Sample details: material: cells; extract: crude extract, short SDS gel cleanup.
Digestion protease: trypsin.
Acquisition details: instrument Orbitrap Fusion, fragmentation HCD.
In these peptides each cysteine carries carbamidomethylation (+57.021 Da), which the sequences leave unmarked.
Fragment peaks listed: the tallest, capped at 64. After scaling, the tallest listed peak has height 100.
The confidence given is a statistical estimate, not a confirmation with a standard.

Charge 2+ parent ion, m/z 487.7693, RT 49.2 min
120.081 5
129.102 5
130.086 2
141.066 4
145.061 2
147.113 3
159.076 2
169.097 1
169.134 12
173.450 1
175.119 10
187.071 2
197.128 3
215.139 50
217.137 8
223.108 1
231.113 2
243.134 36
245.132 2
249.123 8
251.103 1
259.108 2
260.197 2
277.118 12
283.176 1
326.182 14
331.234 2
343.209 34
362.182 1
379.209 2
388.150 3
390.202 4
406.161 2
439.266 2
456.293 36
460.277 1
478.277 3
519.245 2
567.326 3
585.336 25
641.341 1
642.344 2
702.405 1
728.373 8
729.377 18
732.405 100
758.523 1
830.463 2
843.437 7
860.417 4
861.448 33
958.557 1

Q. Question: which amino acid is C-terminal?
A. The residue is arginine (R).

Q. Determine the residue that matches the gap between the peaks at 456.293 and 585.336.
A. Gap: 129.043 | Match: glutamate (E) | Residue mass: 129.043

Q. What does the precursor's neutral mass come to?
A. The m/z less the proton mass (1.00728), all multiplied by 2, is 973.524 Da.

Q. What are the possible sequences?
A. IEFEIPAR
Match probability: 99%
Runners-up: none

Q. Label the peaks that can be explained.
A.
120.081  immonium F
169.097  int(PA)
175.119  y1
215.139  a2
243.134  b2
249.123  int(EF-CO)
259.108  int(EF-H2O)
277.118  int(EF)
326.182  y3-NH3
343.209  y3
388.150  int(EFE-H2O)
390.202  b3
406.161  int(EFE)
439.266  y4-NH3
456.293  y4
519.245  b4
567.326  y5-H2O
585.336  y5
729.377  b6
732.405  y6
843.437  y7-H2O
861.448  y7
Likely interfering peptide: LMSYVFGR, charge 2, m/z 486.75; its peaks: b2 245.132, y3 379.209, y4 478.277, y5 641.341, y6 728.373